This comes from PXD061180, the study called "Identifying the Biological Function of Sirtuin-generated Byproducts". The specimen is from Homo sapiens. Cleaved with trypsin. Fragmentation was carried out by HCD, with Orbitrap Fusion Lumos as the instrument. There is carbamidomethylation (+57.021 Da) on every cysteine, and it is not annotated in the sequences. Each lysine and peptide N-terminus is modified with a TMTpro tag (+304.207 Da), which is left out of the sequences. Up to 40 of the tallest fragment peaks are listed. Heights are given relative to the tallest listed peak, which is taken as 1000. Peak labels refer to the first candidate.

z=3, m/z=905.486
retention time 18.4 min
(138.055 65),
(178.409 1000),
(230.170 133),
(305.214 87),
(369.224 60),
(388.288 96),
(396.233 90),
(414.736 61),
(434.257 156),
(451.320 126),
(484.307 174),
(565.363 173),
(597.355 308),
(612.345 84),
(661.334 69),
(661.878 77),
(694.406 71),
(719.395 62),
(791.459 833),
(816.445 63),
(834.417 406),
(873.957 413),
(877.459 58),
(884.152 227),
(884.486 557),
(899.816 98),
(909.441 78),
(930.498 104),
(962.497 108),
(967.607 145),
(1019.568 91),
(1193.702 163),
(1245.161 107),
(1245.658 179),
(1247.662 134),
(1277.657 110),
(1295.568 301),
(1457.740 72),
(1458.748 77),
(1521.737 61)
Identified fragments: [(451.320, "y1"), (565.363, "y2"), (694.406, "y3"), (791.459, "y4"), (396.233, "y4++"), (1019.568, "y6"), (1277.657, "y8"), (1521.737, "y10"), (434.257, "b1"), (967.607, "b3"), (484.307, "b3++"), (1193.702, "b5"), (597.355, "b5++"), (719.395, "b7++"), (962.497, "b11++"), (1457.740, "y10-CH4SO"), (884.152, "parent-CH4SO+++"), (899.816, "parent-NH3+++"), (305.214, "whole tag"), (884.486, "parent-CH4SO+++ M+1"), (1458.748, "y10-CH4SO M+1")]
Sequence: ETKPEPM[Oxidation]EEDLPENK
Est. probability: 99%
Calculated monoisotopic mass: 2713.4302 Da | Share of listed intensity explained: 52% | Bonds covered: 9 of 14 | Precursor neutral mass: 2713.436 Da | Order not fixed by the main ion series: T2-K3, P4-E5, P6-M7, D10-L11